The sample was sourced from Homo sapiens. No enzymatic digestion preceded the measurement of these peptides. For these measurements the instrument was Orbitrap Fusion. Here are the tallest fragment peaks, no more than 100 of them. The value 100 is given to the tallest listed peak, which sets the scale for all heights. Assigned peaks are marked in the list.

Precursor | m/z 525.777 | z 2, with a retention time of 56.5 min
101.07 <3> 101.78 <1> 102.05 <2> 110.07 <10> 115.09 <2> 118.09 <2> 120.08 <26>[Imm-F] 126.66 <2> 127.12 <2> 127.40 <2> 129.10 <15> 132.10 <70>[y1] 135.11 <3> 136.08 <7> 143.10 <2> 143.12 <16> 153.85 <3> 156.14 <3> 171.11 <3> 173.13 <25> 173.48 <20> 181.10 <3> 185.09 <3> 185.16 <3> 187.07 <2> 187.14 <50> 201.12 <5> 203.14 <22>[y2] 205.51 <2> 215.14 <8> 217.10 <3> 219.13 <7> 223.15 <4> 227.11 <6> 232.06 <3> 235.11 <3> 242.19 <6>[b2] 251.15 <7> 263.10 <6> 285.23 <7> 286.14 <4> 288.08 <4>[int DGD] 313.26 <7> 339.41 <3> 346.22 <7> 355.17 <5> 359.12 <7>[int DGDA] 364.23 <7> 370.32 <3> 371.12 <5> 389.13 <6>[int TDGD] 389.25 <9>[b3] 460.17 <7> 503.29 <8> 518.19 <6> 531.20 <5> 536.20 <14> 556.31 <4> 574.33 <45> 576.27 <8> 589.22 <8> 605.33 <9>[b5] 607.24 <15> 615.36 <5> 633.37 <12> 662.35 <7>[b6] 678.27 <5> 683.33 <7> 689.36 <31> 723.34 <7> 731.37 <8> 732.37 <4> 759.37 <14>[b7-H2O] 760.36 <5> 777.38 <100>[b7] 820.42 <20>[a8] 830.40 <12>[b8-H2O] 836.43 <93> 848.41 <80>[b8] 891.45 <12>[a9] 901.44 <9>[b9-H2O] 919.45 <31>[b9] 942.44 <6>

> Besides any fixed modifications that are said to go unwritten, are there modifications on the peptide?
Negative.

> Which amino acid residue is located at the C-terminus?
Leucine or isoleucine (L/I)

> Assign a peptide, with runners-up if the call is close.
KLFTDGDAAL
Reliability: 99%

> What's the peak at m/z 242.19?
Identity of m/z 242.19: b2 - the first 2 residues (KL), charge 1+.

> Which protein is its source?
Cytoplasmic 60S subunit biogenesis factor ZNF622 (ZNF622, Q969S3), residues 332 to 341.

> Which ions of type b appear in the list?
b2, b3, b5, b6, b7, b8 and b9.

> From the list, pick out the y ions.
y1 and y2.